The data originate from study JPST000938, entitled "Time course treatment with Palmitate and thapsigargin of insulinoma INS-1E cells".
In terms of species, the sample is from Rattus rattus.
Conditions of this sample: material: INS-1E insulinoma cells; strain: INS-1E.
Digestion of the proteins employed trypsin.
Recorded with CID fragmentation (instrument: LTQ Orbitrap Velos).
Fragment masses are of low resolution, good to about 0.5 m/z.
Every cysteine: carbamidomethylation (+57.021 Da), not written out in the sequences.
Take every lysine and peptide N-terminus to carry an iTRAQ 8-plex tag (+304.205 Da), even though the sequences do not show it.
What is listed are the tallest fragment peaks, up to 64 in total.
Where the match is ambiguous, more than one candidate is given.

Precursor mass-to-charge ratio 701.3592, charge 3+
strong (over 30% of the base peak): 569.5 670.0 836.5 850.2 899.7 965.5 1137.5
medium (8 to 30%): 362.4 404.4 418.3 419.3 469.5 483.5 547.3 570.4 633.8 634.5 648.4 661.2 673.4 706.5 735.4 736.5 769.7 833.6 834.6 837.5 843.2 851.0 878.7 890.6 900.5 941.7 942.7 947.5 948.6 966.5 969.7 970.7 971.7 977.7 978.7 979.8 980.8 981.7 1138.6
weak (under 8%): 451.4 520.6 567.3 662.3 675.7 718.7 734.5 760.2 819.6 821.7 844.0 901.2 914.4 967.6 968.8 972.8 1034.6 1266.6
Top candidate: VYRIEGDETSTEAATR
Probability correct: 99%
Next best: none close
Calculated mass: 2101.0594 Da
Share of listed intensity explained: 53%
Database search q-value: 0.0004
Protein match: RNA polymerase II, I and III subunit H (Polr2h, A0ABK0LLB2)
Protein positions: 96-111
Marked peaks:
* 362.4 = b(3)(2+)
* 404.4 = b(1)
* 418.3 = y(4)
* 419.3 = y(4) M+1
* 483.5 = y(9)(2+) or b(5)(2+)
* 547.3 = y(5)
* 567.3 = b(2)
* 569.5 = y(11)(2+) or b(7)(2+)
* 633.8 = y(12)(2+) or b(8)(2+)
* 648.4 = y(6)
* 706.5 = b(3)-NH3
* 735.4 = y(7)
* 736.5 = y(7) M+1
* 769.7 = b(11)-H2O(2+)
* 819.6 = b(4)-NH3
* 836.5 = y(8)
* 837.5 = y(8) M+1
* 843.2 = b(12)(2+)
* 850.2 = y(15)(2+)
* 878.7 = b(13)(2+)
* 947.5 = y(9)-H2O or b(5)-H2O
* 965.5 = y(9)
* 966.5 = y(9) M+1
* 1137.5 = y(11)
* 1138.6 = y(11) M+1
* 1266.6 = y(12)